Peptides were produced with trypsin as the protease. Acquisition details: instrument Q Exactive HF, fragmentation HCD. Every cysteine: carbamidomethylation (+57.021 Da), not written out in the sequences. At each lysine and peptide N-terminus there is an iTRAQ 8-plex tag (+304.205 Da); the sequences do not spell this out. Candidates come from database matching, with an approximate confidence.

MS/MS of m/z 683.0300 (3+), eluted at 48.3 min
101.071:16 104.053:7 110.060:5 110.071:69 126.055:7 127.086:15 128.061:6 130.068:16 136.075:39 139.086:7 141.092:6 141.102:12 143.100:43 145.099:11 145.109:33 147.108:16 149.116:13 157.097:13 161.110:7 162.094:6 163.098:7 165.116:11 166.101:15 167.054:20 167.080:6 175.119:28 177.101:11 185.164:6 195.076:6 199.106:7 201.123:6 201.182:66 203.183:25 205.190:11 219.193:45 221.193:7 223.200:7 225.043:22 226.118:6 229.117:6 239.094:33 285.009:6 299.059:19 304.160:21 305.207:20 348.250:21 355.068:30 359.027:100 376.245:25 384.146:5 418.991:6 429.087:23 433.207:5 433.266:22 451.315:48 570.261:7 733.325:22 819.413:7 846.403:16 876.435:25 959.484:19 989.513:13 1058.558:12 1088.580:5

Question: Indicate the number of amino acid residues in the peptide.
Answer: Length: 16 residues.

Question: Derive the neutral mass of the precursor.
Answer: 2046.068 Da, where the mass equals 3 times (m/z − 1.00728).

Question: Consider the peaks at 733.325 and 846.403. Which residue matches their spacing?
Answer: That is a gap of 113.078, so it matches leucine or isoleucine (L/I) (residue mass 113.084).

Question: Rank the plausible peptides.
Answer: AGPSSDGIVLIYHEER, probability 0.99

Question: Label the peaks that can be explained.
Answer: 175.119 [y1+] | 304.160 [y2+] | 433.207 [y3+] | 570.261 [y4+] | 733.325 [y5+] | 846.403 [y6+] | 959.484 [y7+] | 1058.558 [y8+] | 376.245 [b1+] | 433.266 [b2+] | 819.413 [b6+] | 876.435 [b7+] | 989.513 [b8+] | 1088.580 [b9+] | 348.250 [a1+] | 110.071 [immonium H] | 136.075 [immonium Y]

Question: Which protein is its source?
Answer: Maternal protein exuperantia (exu, P28750), residues 126 to 141.

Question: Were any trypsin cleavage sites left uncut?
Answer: Count: 0.